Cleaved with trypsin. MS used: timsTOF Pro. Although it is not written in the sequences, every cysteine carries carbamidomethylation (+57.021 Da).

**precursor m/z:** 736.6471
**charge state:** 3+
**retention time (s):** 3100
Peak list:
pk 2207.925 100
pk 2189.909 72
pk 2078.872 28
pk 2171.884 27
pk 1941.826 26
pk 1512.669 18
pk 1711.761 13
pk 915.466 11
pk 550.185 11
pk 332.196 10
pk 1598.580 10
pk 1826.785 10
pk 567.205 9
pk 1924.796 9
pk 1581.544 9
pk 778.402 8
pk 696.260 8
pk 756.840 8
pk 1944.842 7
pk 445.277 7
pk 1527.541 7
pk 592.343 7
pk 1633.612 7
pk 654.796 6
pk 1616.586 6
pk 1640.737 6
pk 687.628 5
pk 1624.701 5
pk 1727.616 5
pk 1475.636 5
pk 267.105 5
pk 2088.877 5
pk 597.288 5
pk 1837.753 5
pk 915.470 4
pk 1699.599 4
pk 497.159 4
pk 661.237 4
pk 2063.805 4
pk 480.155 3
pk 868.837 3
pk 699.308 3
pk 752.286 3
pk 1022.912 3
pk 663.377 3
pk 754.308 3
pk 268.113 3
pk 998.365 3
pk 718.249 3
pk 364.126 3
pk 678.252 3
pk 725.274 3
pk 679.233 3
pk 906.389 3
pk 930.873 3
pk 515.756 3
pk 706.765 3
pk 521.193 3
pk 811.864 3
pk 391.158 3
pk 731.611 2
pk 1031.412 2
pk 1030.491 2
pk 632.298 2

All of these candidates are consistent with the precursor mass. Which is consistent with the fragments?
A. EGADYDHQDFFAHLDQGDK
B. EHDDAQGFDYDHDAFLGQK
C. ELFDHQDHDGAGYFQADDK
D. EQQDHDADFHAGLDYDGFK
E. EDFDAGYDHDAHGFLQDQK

The answer is B. b and y ions that find a matching peak: 4 for A, 22 for B, 2 for C, 2 for D and 3 for E.

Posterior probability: 99%
Peak annotations: 267.105 (b2) | 332.196 (y3) | 364.126 (b3-H2O) | 445.277 (y4) | 497.159 (b4) | 515.756 (y9++) | 550.185 (b5-H2O) | 592.343 (y5) | 597.288 (y10++) | 654.796 (y11++) | 663.377 (y6) | 678.252 (b6-H2O) | 679.233 (b6-NH3) | 696.260 (b6) | 706.765 (b12-H2O++) | 756.840 (y13++) | 778.402 (y7) | 811.864 (y14-H2O++) | 915.470 (y8) | 998.365 (b9-NH3) | 1022.912 (b18-NH3++) | 1030.491 (y9) | 1031.412 (b18++) | 1512.669 (y13) | 1527.541 (b13-H2O) | 1598.580 (b14-H2O) | 1616.586 (b14) | 1640.737 (y14) | 1711.761 (y15) | 1826.785 (y16) | 1924.796 (y17-NH3) | 1941.826 (y17) | 2078.872 (y18) | 2207.925 (precursor)